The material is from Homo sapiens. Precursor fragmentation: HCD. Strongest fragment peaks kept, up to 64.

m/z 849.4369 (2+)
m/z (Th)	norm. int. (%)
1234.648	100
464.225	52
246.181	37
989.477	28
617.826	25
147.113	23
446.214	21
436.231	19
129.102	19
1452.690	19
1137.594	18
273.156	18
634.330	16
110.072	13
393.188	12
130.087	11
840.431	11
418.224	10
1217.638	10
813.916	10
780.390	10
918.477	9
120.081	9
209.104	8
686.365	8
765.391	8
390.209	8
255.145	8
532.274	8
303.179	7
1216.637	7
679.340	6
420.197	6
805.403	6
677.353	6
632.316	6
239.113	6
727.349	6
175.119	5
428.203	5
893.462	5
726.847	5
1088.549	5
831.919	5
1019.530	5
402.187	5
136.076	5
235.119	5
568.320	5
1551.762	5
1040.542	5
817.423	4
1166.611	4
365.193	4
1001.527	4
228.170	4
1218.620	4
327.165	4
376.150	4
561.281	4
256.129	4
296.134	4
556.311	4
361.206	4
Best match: APGTHPPFLTFNGDVK (0.99)
Modified residues: none
Precursor mass error: +1.1 ppm
Explained intensity: 77%
Protein's organism: Homo sapiens
Observed mass: 1696.859 Da
Residues whose order the peaks leave open: G3-T4, N12-G13
Interpreted peaks: y11 (1234.648); b5 (464.225); y2 (246.181); y11++ (617.826); y1 (147.113); b5-H2O (446.214); a5 (436.231); y1-H2O (129.102); b14 (1452.690); y10 (1137.594); H immonium (110.072); int PGTH (393.188); y1-NH3 (130.087); precursor-H2O++ (840.431); y11-H2O 13C (1217.638); y15++ (813.916); y7 (780.390); b9 (918.477); F immonium (120.081); y12++ (686.365); y14++ (765.391); y5 (532.274); y11-H2O (1216.637); y6 (679.340); b8 (805.403); y12-H2O++ (677.353); b12-NH3++ (632.316); int TH (239.113); b14++ 13C (727.349); b14++ (726.847); b10 (1019.530); int HP (235.119); b15 (1551.762); y9 (1040.542); b11 (1166.611); b10-H2O (1001.527); y2-H2O (228.170); b4 (327.165); b6 (561.281); int PGT (256.129); int GTH (296.134); int PPFLT (556.311); y3 (361.206)